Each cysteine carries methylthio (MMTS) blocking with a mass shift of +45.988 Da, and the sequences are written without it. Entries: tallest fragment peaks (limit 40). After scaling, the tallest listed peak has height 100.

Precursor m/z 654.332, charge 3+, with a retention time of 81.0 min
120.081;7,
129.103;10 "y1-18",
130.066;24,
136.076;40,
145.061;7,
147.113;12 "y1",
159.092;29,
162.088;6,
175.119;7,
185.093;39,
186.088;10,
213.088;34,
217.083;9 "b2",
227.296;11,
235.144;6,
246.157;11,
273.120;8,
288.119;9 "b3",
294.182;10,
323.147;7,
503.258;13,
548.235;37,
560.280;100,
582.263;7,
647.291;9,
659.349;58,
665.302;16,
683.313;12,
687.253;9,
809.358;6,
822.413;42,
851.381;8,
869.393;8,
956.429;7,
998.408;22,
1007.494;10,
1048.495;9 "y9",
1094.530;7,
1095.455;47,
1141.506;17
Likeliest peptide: TDALLSQALSNNSELEQK - toss-up, 60% or anything else - toss-up, 40%
Precursor neutral mass: 1959.974 Da

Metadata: Derived from Arabidopsis thaliana. Conditions of this sample: strain: Col-0; material: seedlings, 7-day-old; extract: streptavidin pull-down of biotinylated proteins, on-bead trypsin digest. The protein sample was treated with trypsin for digestion. MS instrument: Orbitrap Exploris 480 | fragmentation: HCD.